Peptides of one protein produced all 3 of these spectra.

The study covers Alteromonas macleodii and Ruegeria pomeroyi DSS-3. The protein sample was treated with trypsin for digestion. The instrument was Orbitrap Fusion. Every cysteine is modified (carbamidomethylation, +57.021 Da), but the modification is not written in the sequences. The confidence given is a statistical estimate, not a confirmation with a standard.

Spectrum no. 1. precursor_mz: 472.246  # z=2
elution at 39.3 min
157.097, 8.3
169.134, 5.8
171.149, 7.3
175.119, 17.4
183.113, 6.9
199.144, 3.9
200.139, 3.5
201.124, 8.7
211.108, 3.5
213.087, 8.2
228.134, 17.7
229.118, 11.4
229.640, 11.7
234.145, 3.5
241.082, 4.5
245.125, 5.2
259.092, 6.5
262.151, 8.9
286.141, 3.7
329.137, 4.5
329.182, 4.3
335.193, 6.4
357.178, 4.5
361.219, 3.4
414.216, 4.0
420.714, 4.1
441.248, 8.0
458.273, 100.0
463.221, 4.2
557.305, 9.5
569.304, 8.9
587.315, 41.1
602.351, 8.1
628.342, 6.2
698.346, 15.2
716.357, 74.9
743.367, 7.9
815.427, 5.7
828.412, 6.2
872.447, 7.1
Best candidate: AGVEEPVSR
Confidence in the match: near certain, 99%
Peak identities: 157.097 = internal GV, 175.119 = y1, 200.139 = a3, 201.124 = internal VE-CO, 211.108 = internal VE-H2O, 228.134 = b3, 229.118 = internal VE, 229.640 = y4 2+, 241.082 = internal EE-H2O, 245.125 = y2-NH3, 259.092 = internal EE, 262.151 = y2, 286.141 = internal GVE, 329.182 = a4, 357.178 = b4, 361.219 = y3, 441.248 = y4-NH3, 458.273 = y4, 569.304 = y5-H2O, 587.315 = y5, 698.346 = y6-H2O, 716.357 = y6, 815.427 = y7, 872.447 = y8

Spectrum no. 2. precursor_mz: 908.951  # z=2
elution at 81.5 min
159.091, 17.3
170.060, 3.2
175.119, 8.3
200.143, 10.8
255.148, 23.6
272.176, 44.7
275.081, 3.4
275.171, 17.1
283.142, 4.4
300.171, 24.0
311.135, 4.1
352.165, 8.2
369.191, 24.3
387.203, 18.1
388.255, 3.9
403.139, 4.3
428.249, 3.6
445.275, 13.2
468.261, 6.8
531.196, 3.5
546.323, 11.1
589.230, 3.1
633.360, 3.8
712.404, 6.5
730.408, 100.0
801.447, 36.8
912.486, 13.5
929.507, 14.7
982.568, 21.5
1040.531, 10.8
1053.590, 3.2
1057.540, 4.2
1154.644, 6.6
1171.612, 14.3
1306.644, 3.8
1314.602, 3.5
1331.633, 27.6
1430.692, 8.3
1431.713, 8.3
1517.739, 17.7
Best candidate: WLSVCNQQAPSTGLGAK
Confidence in the match: near certain, 99%
Peak identities: 159.091 = W immonium, 272.176 = a2, 275.081 = internal CN, 275.171 = y3, 300.171 = b2, 369.191 = b3-H2O, 387.203 = b3, 388.255 = y4, 403.139 = internal CNQ, 428.249 = y5-NH3, 445.275 = y5, 468.261 = b4-H2O, 531.196 = internal CNQQ, 546.323 = y6, 633.360 = y7, 712.404 = y8-H2O, 730.408 = y8, 801.447 = y9, 912.486 = y10-NH3, 929.507 = y10, 1040.531 = y11-NH3, 1171.612 = y12, 1314.602 = y13-NH3, 1331.633 = y13, 1430.692 = y14, 1517.739 = y15

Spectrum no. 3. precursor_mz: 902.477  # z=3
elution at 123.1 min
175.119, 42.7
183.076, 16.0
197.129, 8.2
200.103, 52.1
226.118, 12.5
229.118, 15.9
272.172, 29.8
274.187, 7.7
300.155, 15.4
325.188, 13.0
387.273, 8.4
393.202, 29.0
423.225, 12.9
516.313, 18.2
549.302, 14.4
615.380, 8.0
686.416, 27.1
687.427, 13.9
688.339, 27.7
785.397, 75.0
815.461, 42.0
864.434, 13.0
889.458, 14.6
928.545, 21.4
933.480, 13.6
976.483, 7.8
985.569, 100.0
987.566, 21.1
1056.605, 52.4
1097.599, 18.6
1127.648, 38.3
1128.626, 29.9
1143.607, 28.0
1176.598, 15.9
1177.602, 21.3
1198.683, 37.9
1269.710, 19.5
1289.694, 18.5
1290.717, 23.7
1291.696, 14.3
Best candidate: AQFGTMGKPYNAGLAAAAGIEAVELVR
Confidence in the match: near certain, 99%
Peak identities: 175.119 = y1, 183.076 = b2-NH3, 200.103 = b2, 229.118 = internal VE, 274.187 = y2, 300.155 = internal GIE, 387.273 = y3, 516.313 = y4, 615.380 = y5, 686.416 = y6, 815.461 = y7, 928.545 = y8, 985.569 = y9, 1056.605 = y10, 1127.648 = y11, 1198.683 = y12, 1269.710 = y13

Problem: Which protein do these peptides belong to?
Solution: MmgE/PrpD family protein (SPO2095, Q5LRN0, Ruegeria pomeroyi).

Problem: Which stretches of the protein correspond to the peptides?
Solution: AGVEEPVSR (39-47), AQFGTMGKPYNAGLAAAAGIEAVELVR (190-216), WLSVCNQQAPSTGLGAK (296-312).

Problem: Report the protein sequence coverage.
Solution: 12% of the protein: 53 of 431 residues.